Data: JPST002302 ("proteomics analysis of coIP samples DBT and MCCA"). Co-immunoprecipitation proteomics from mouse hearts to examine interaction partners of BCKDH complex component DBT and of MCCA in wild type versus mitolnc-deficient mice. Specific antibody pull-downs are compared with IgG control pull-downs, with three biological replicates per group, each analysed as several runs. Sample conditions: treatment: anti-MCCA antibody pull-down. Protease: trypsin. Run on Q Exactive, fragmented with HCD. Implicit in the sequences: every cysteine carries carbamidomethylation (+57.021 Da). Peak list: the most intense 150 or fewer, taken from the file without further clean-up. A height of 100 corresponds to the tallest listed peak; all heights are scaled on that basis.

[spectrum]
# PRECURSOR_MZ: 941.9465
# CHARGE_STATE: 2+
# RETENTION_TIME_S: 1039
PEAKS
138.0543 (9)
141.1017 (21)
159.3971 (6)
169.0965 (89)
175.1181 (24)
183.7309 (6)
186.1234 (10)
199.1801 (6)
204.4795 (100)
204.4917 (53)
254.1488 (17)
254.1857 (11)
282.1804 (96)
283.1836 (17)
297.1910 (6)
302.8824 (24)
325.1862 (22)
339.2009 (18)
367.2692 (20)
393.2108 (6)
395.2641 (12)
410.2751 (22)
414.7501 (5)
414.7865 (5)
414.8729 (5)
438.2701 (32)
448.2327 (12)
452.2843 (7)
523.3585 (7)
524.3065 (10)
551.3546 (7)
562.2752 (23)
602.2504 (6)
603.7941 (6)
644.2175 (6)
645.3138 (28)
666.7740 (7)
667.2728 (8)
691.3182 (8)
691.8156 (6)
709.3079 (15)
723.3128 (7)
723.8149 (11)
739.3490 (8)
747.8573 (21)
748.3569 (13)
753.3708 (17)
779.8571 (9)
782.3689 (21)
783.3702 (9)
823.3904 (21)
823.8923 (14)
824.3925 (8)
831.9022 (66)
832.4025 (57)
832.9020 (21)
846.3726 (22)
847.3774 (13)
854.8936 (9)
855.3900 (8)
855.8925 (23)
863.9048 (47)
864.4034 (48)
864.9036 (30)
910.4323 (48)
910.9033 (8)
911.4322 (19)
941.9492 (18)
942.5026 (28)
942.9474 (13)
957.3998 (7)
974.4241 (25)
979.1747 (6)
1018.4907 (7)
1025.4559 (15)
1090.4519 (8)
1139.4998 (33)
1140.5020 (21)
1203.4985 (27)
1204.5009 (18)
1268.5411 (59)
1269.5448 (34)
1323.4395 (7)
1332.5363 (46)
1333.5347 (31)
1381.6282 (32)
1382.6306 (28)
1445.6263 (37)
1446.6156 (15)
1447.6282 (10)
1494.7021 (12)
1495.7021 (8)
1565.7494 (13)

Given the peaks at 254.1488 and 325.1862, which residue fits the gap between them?
The difference is 71.0374, which corresponds to alanine (A), residue mass 71.0371.

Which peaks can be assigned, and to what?
  175.1181 y1
  448.2327 y3
  562.2752 y4
  709.3079 y5
  846.3726 y6
  974.4241 y7
  1203.4985 y9
  602.2504 y9^2+
  1332.5363 y10
  666.7740 y10^2+
  1445.6263 y11
  723.3128 y11^2+
  779.8571 y12^2+
  863.9048 y14^2+
  254.1488 b3
  325.1862 b4
  438.2701 b5
  551.3546 b6
  854.8936 b15^2+
  645.3138 y5-CH4SO
  782.3689 y6-CH4SO
  910.4323 y7-CH4SO
  957.3998 y7-NH3
  1025.4559 y8-CH4SO
  1139.4998 y9-CH4SO
  1268.5411 y10-CH4SO
  1381.6282 y11-CH4SO
  691.3182 y11-CH4SO^2+
  1494.7021 y12-CH4SO
  747.8573 y12-CH4SO^2+
  1565.7494 y13-CH4SO
  831.9022 y14-CH4SO^2+
  297.1910 a4
  410.2751 a5
  523.3585 a6
  941.9492 p^2+
  282.1804 PAL internal
  395.2641 PALI internal
  524.3065 PALIE internal
  283.1836 PAL internal M+1
  667.2728 y10^2+ M+1
  691.8156 y11-CH4SO^2+ M+1
  723.8149 y11^2+ M+1
  748.3569 y12-CH4SO^2+ M+1
  783.3702 y6-CH4SO M+1
  832.4025 y14-CH4SO^2+ M+1
  832.9020 y14-CH4SO^2+ M+2
  847.3774 y6 M+1
  855.3900 b15^2+ M+1
  864.4034 y14^2+ M+1
  864.9036 y14^2+ M+2
  911.4322 y7-CH4SO M+1
  1140.5020 y9-CH4SO M+1
  1204.5009 y9 M+1
  1269.5448 y10-CH4SO M+1
  1333.5347 y10 M+1
  1382.6306 y11-CH4SO M+1
  1495.7021 y12-CH4SO M+1

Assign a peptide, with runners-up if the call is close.
GVPALIENDQHM(ox)NCIR (prob. 99%)

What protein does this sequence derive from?
Glycogen debranching enzyme (Agl, F8VPN4), residues 270 to 285.

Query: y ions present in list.
y1, y3, y4, y5, y6, y7, y9, y10, y11, y12 and y14.

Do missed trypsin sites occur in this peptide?
None were missed.